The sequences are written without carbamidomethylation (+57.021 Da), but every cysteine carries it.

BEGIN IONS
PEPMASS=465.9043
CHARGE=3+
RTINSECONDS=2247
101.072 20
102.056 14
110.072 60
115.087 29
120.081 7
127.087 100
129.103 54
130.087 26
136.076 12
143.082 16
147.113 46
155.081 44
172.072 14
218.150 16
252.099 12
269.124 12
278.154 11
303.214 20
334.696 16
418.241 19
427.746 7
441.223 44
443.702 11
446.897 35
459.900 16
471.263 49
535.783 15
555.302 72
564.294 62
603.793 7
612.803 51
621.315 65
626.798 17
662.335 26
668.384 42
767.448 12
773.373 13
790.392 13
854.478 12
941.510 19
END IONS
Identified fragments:
147.11: y1 +K
303.21: y2 +R
418.24: y3 +D
555.30: y4 +H
278.15: y4 2+
668.38: y5 +I
334.70: y5 2+
767.45: y6 +V
854.48: y7 +S
427.75: y7 2+
941.51: y8 +S
471.26: y8 2+
535.78: y9 2+ +E
564.29: y10 2+ +G
621.32: y11 2+ +N
446.90: y12 3+ +P
155.08: b2 +GP
269.12: b3 +N
129.10: y1-H2O
130.09: y1-NH3
612.80: y11-NH3 2+
252.10: b3-NH3
127.09: a2
459.90: precursor-H2O 3+
172.07: internal-NG
102.06: imm. E
110.07: imm. H
Proposed peptide: GPNGESSVIHDRK
Conf.: high, 99%
Close rivals: -
PTMs: none; Formula: C57H94N20O21; Theoretical neutral mass: 1394.6902 Da; Error: +0.6 ppm; Bonds covered: 12 of 12; Taxon: Homo sapiens; Observed mass: 1394.691 Da; Residues the ladder does not order: none

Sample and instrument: The biological material was derived from Homo sapiens. Conditions of this sample: method: Q Exactive, LC-MS/MS. Cleavage enzyme: trypsin. For these spectra the fragmentation method was HCD.